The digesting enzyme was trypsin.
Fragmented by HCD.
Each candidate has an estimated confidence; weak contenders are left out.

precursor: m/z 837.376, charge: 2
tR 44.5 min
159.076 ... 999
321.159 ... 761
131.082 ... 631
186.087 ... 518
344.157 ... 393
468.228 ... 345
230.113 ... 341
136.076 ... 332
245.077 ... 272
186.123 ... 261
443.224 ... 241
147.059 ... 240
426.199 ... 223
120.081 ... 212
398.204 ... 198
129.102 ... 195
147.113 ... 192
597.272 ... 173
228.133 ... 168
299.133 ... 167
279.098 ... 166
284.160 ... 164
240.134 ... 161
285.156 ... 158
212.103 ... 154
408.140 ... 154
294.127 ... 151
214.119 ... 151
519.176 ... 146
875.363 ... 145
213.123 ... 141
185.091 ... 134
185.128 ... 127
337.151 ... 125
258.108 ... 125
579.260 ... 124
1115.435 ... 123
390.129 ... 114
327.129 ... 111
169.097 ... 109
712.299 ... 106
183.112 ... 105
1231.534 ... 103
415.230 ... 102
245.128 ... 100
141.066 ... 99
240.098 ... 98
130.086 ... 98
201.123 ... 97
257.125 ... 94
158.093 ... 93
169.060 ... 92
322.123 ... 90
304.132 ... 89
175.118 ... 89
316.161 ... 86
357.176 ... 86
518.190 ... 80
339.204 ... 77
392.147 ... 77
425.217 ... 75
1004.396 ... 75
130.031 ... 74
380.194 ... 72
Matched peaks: {"147.113": "y1+ +K", "321.159": "y2+ +C[+71.0371]", "468.228": "y3+ +F", "597.272": "y4+ +E", "712.299": "y5+ +D", "875.363": "y6+ +Y", "1004.396": "y7+ +E", "1231.534": "y9+ +VQ", "159.076": "b2+ +SA", "230.113": "b3+ +A", "344.157": "b4+ +N", "443.224": "b5+ +V", "129.102": "y1-H2O+", "130.086": "y1-NH3+", "304.132": "y2-NH3+", "579.260": "y4-H2O+", "1115.435": "y8-NH3+", "141.066": "b2-H2O+", "212.103": "b3-H2O+", "327.129": "b4-NH3+", "425.217": "b5-H2O+", "426.199": "b5-NH3+", "131.082": "a2+", "316.161": "a4+", "415.230": "a5+", "158.093": "AN-CO internal", "186.087": "AN internal", "186.123": "NV-CO internal", "214.119": "NV internal", "228.133": "VQ internal", "240.098": "QE-H2O internal", "245.077": "DE internal", "257.125": "AAN internal", "258.108": "QE internal", "279.098": "YD internal", "285.156": "ANV internal", "294.127": "FC[+71.0371]-CO internal", "322.123": "FC[+71.0371] internal", "357.176": "VQE internal", "390.129": "EYD-H2O internal", "392.147": "DEF internal", "408.140": "EYD internal", "120.081": "F immonium", "136.076": "Y immonium"}
Candidate: SAANVVQEYDEFC[+71.0371]K 0.90
Modifications: propionamide on C13
Molecular formula: C72H108N18O26S
Bonds covered: 11 of 13
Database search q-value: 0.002